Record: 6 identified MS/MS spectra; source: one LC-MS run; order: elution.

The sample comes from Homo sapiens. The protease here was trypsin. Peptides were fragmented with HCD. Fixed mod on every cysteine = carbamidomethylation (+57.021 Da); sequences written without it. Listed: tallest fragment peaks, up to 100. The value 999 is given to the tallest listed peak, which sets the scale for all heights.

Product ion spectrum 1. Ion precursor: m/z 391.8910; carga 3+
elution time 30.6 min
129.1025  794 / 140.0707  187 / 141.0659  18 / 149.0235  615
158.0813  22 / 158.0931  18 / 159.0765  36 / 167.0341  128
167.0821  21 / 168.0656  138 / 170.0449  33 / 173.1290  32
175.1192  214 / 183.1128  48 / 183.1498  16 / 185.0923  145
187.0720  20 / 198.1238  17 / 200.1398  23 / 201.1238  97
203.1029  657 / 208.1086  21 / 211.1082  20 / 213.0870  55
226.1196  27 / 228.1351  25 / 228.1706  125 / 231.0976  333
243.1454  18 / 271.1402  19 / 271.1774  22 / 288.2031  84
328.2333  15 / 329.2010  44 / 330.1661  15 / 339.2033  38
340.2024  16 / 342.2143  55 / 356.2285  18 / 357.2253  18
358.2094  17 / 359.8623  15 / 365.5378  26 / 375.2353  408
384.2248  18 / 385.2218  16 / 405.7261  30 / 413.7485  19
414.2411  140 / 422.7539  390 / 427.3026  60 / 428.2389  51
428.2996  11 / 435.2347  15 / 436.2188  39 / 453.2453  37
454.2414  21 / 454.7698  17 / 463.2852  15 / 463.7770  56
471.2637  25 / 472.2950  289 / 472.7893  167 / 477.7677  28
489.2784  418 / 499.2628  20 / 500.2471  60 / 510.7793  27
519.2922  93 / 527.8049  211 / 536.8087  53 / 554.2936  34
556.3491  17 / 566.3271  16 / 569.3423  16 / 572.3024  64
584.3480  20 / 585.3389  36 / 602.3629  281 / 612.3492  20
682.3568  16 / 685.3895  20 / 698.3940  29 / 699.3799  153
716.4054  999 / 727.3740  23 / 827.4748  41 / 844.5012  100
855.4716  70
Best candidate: TEVKNLNSIR
Confidence: 99%
Runners-up: -
Monoisotopic mass: 1172.6513 Da | Explained intensity: 60% | Organism: Homo sapiens
Fragment ions: y1+ 175.1192, y2+ 288.2031, y3+ 375.2353, y4+ 489.2784, y5+ 602.3629, y6+ 716.4054, y7+ 844.5012, y7++ 422.7539, y9++ 536.8087, b2+ 231.0976, b3+ 330.1661, b5+ 572.3024, b6+ 685.3895, y1-NH3+ 158.0931, y2-NH3+ 271.1774, y3-H2O+ 357.2253, y3-NH3+ 358.2094, y4-H2O+ 471.2637, y5-H2O+ 584.3480, y5-NH3+ 585.3389, y6-H2O+ 698.3940, y6-NH3+ 699.3799, y7-NH3+ 827.4748, y7-H2O++ 413.7485, y7-NH3++ 414.2411, y8-H2O++ 463.2852, y8-NH3++ 463.7770, y9-H2O++ 527.8049, b2-H2O+ 213.0870, b5-H2O+ 554.2936, a2+ 203.1029, internal-SI-CO 173.1290, internal-SI-H2O 183.1128, internal-NL-CO 200.1398, internal-SI 201.1238, internal-NL 228.1351, internal-VK 228.1706, internal-KN 243.1454, internal-VKN 342.2143, internal-KNL 356.2285

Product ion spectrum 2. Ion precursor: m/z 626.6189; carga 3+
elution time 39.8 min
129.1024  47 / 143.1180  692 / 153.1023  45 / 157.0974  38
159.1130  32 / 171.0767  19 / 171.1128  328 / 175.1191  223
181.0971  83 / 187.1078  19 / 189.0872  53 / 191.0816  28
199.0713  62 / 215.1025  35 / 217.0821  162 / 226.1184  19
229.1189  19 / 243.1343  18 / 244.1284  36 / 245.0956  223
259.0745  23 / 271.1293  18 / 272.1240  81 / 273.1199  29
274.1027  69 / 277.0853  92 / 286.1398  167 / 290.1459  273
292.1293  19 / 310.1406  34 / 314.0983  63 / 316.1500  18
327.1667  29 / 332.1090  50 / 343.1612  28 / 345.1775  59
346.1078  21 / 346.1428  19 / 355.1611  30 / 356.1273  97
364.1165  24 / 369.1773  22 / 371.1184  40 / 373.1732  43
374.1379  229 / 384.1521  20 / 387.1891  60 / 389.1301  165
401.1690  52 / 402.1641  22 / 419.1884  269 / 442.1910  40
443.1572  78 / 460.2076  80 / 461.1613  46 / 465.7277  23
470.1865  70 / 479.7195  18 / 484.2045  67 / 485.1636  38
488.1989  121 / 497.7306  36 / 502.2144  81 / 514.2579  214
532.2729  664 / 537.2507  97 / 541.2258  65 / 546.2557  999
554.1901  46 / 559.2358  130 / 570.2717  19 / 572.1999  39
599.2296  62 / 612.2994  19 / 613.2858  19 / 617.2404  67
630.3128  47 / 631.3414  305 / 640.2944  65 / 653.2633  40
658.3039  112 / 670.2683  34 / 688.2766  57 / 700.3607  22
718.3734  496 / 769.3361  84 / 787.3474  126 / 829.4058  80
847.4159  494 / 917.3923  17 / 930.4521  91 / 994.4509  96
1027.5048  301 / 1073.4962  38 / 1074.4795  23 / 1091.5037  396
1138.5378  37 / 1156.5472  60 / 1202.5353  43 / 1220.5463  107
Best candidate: AVDTDGVEPM[+15.9949]ESVLEDR
Confidence: 99%
Runners-up: -
Monoisotopic mass: 1876.8360 Da | Explained intensity: 87% | Organism: Homo sapiens
Fragment ions: y1+ 175.1191, y2+ 290.1459, y3+ 419.1884, y4+ 532.2729, y5+ 631.3414, y6+ 718.3734, y7+ 847.4159, y8+ 994.4509, y8++ 497.7306, y9+ 1091.5037, y9++ 546.2557, y10+ 1220.5463, b2+ 171.1128, b3+ 286.1398, b4+ 387.1891, b5+ 502.2144, b6+ 559.2358, b7+ 658.3039, b8+ 787.3474, y2-NH3+ 273.1199, y3-NH3+ 402.1641, y4-H2O+ 514.2579, y6-H2O+ 700.3607, y7-H2O+ 829.4058, y8-CH4SO+ 930.4521, y8-CH4SO++ 465.7277, y9-CH4SO+ 1027.5048, y9-H2O+ 1073.4962, y9-NH3+ 1074.4795, y9-H2O++ 537.2507, y10-CH4SO+ 1156.5472, y10-H2O+ 1202.5353, b2-H2O+ 153.1023, b4-H2O+ 369.1773, b5-H2O+ 484.2045, b6-H2O+ 541.2258, b7-H2O+ 640.2944, b8-H2O+ 769.3361, a2+ 143.1180, a7+ 630.3128, internal-GV-CO 129.1024, internal-GV 157.0974, internal-SV-CO 159.1130, internal-SV 187.1078, internal-DT-CO 189.0872, internal-DT-H2O 199.0713, internal-VD 215.1025, internal-DT 217.0821, internal-VE 229.1189, internal-LE 243.1343, internal-PM[+15.9949] 245.0956, internal-M[+15.9949]E-H2O 259.0745, internal-DGV 272.1240, internal-TDG 274.1027, internal-M[+15.9949]E 277.0853, internal-DTD-H2O 314.0983, internal-VDT 316.1500, internal-DTD 332.1090, internal-M[+15.9949]ES-H2O 346.1078, internal-EPM[+15.9949]-H2O 356.1273, internal-M[+15.9949]ES 364.1165, internal-TDGV 373.1732, internal-EPM[+15.9949] 374.1379, internal-DTDG 389.1301, internal-DGVE 401.1690

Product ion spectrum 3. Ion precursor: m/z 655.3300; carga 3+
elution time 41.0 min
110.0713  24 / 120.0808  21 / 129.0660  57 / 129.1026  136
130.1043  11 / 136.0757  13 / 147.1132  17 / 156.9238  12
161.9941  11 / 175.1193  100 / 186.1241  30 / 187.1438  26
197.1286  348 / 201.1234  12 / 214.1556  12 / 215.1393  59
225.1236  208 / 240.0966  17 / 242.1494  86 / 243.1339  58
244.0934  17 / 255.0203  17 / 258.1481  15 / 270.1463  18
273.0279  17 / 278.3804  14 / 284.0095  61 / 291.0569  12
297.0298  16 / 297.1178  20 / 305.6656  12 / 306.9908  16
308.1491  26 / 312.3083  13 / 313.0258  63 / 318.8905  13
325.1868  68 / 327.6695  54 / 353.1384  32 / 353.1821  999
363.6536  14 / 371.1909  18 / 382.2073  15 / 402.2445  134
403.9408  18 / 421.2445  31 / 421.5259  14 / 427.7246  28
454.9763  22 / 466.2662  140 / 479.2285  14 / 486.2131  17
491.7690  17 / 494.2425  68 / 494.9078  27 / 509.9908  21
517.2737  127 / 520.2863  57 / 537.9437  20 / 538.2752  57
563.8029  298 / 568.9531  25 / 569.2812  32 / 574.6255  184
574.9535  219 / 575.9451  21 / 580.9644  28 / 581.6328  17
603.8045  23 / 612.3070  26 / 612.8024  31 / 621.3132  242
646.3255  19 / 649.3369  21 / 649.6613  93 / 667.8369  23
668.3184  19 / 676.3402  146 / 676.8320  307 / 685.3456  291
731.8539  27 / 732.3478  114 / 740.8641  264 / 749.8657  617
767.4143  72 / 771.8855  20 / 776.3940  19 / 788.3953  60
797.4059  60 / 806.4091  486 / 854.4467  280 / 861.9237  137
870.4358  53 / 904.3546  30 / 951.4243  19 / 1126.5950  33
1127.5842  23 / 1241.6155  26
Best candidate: [-17.0265]-QIQLEQDSGKSLHDNLR
Confidence: 99%
Runners-up: -
Monoisotopic mass: 1962.9759 Da | Explained intensity: 76% | Organism: Homo sapiens
Fragment ions: y1+ 175.1193, y3+ 402.2445, y4+ 517.2737, y5++ 327.6695, y6+ 767.4143, y7+ 854.4467, y7++ 427.7246, y8++ 491.7690, y9++ 520.2863, y10+ 1126.5950, y10++ 563.8029, y11+ 1241.6155, y11++ 621.3132, y12++ 685.3456, y13++ 749.8657, y14++ 806.4091, y14+++ 537.9437, y15++ 870.4358, b2+ 225.1236, b3+ 353.1821, b4+ 466.2662, y11-H2O++ 612.3070, y11-NH3++ 612.8024, y12-H2O++ 676.3402, y12-NH3++ 676.8320, y13-H2O++ 740.8641, y14-H2O++ 797.4059, y15-NH3++ 861.9237, a2+ 197.1286, a3+ 325.1868, parent-NH3+++ 649.6613, internal-GK 186.1241, internal-SL 201.1234, internal-IQ-CO 214.1556, internal-LE-CO 215.1393, internal-IQ 242.1494, internal-LE 243.1339, internal-QD 244.0934, internal-QLE 371.1909, immonium H 110.0713

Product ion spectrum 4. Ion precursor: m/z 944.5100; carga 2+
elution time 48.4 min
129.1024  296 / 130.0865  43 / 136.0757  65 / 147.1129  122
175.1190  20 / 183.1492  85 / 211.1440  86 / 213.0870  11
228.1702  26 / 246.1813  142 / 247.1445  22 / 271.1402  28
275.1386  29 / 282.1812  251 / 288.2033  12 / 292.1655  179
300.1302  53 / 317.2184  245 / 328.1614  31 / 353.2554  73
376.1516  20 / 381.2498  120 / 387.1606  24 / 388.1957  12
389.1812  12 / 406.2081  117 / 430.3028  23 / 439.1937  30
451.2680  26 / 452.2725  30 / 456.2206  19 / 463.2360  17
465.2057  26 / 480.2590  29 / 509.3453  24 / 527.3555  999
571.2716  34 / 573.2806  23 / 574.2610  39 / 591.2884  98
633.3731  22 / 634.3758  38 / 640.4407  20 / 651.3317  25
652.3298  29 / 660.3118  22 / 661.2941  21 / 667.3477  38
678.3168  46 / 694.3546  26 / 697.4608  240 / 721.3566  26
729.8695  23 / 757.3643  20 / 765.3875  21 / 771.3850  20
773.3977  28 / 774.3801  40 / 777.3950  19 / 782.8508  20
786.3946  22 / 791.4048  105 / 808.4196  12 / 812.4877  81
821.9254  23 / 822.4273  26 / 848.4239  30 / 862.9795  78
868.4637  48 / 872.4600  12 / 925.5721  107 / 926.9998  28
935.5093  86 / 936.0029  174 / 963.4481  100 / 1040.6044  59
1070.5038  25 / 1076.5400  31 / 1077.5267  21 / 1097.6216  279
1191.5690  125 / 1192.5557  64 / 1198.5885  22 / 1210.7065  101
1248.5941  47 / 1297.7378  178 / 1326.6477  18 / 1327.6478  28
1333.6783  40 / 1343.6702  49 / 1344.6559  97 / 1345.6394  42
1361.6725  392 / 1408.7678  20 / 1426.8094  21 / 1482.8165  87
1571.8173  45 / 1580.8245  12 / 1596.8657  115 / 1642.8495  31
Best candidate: YKNGQSLGDLDGIPIAVK
Confidence: 99%
Runners-up: -
Monoisotopic mass: 1887.0102 Da | Explained intensity: 85% | Organism: Homo sapiens
Fragment ions: y1+ 147.1129, y2+ 246.1813, y3+ 317.2184, y4+ 430.3028, y5+ 527.3555, y6+ 640.4407, y7+ 697.4608, y8+ 812.4877, y9+ 925.5721, y10+ 1040.6044, y11+ 1097.6216, y12+ 1210.7065, y13+ 1297.7378, y15+ 1482.8165, y16+ 1596.8657, y17++ 862.9795, b2+ 292.1655, b3+ 406.2081, b5+ 591.2884, b6+ 678.3168, b7+ 791.4048, b8+ 848.4239, b9+ 963.4481, b10+ 1076.5400, b11+ 1191.5690, b12+ 1248.5941, b13+ 1361.6725, b14++ 729.8695, b15+ 1571.8173, b16+ 1642.8495, b16++ 821.9254, y1-H2O+ 129.1024, y1-NH3+ 130.0865, y2-H2O+ 228.1702, y14-NH3+ 1408.7678, b2-NH3+ 275.1386, b3-H2O+ 388.1957, b3-NH3+ 389.1812, b5-H2O+ 573.2806, b5-NH3+ 574.2610, b6-H2O+ 660.3118, b6-NH3+ 661.2941, b7-H2O+ 773.3977, b7-NH3+ 774.3801, b13-H2O+ 1343.6702, b13-NH3+ 1344.6559, b14-NH3++ 721.3566, b15-H2O++ 777.3950, a13+ 1333.6783, parent-H2O++ 935.5093, parent-NH3++ 936.0029, internal-IP-CO 183.1492, internal-IP 211.1440, internal-PIA 282.1812, internal-NGQ 300.1302, internal-GIPI 381.2498, internal-NGQS 387.1606, immonium Y 136.0757, b16++ isotope 822.4273

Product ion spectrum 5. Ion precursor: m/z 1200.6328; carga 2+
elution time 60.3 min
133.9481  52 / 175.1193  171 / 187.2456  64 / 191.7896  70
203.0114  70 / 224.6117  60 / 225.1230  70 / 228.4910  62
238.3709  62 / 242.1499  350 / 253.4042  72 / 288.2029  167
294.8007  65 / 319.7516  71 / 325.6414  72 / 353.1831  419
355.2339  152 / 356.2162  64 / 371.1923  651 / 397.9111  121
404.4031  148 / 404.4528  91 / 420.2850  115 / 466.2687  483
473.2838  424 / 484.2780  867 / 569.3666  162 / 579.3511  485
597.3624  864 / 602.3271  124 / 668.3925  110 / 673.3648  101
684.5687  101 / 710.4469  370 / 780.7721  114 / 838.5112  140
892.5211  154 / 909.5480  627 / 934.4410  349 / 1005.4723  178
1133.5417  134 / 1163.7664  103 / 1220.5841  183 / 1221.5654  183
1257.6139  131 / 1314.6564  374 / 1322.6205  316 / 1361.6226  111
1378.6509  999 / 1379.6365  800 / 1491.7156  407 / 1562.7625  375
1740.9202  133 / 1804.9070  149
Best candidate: ELQLILQALGTSQANM[+15.9949]AEGQLR
Confidence: 99%
Runners-up: -
Monoisotopic mass: 2399.2479 Da | Explained intensity: 73% | Organism: Homo sapiens
Fragment ions: y1+ 175.1193, y2+ 288.2029, y4+ 473.2838, y5+ 602.3271, y6+ 673.3648, y8+ 934.4410, y9+ 1005.4723, y10+ 1133.5417, y11+ 1220.5841, y13+ 1378.6509, y14+ 1491.7156, y15+ 1562.7625, b3+ 371.1923, b4+ 484.2780, b5+ 597.3624, b6+ 710.4469, b7+ 838.5112, b8+ 909.5480, y12-CH4SO+ 1257.6139, y13-NH3+ 1361.6226, b2-H2O+ 225.1230, b3-H2O+ 353.1831, b4-H2O+ 466.2687, b5-H2O+ 579.3511, b8-NH3+ 892.5211, a5+ 569.3666, internal-LQ 242.1499, internal-LQL 355.2339

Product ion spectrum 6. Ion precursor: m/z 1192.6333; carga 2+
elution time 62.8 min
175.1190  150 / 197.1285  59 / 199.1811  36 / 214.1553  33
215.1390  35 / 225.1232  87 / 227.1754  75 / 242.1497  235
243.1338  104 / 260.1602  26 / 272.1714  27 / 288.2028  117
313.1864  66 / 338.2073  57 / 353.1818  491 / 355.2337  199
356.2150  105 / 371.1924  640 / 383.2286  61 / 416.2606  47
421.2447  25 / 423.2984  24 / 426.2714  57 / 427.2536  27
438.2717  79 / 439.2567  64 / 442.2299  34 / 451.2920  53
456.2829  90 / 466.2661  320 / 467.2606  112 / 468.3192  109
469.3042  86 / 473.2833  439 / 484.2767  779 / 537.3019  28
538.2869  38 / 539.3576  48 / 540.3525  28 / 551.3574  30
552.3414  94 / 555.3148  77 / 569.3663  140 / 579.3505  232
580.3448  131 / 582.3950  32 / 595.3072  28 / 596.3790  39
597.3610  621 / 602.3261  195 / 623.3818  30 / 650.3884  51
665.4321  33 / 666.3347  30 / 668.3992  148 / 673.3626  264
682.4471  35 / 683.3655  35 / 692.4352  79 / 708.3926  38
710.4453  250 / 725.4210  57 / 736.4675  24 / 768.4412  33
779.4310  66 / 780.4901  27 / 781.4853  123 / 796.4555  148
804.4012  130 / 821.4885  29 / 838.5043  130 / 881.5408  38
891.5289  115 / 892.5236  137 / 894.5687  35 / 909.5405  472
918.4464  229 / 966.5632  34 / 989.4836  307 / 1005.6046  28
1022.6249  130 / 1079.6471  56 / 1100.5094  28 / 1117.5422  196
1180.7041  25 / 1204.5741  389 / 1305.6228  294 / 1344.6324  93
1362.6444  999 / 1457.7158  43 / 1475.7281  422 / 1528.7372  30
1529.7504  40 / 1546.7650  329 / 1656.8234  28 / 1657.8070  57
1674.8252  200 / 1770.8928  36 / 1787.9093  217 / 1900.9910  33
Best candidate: ELQLILQALGTSQANMAEGQLR
Confidence: 99%
Runners-up: -
Monoisotopic mass: 2383.2529 Da | Explained intensity: 81% | Organism: Homo sapiens
Fragment ions: y1+ 175.1190, y2+ 288.2028, y3+ 416.2606, y4+ 473.2833, y5+ 602.3261, y6+ 673.3626, y7+ 804.4012, y8+ 918.4464, y9+ 989.4836, y10+ 1117.5422, y11+ 1204.5741, y12+ 1305.6228, y13+ 1362.6444, y14+ 1475.7281, y15+ 1546.7650, y16+ 1674.8252, y17+ 1787.9093, y18+ 1900.9910, b2+ 243.1338, b3+ 371.1924, b4+ 484.2767, b5+ 597.3610, b6+ 710.4453, b7+ 838.5043, b8+ 909.5405, b9+ 1022.6249, b10+ 1079.6471, b11+ 1180.7041, y10-NH3+ 1100.5094, y13-H2O+ 1344.6324, y14-H2O+ 1457.7158, y15-NH3+ 1529.7504, y16-H2O+ 1656.8234, y16-NH3+ 1657.8070, y17-NH3+ 1770.8928, b2-H2O+ 225.1232, b3-H2O+ 353.1818, b4-H2O+ 466.2661, b5-H2O+ 579.3505, b6-H2O+ 692.4352, b8-H2O+ 891.5289, b9-NH3+ 1005.6046, a2+ 215.1390, a4+ 456.2829, a5+ 569.3663, a6+ 682.4471, a8+ 881.5408, internal-LI-CO 199.1811, internal-LQ-CO 214.1553, internal-LI 227.1754, internal-LQ 242.1497, internal-LQA 313.1864, internal-LQL 355.2337, internal-ILQA 426.2714, internal-LQLI 468.3192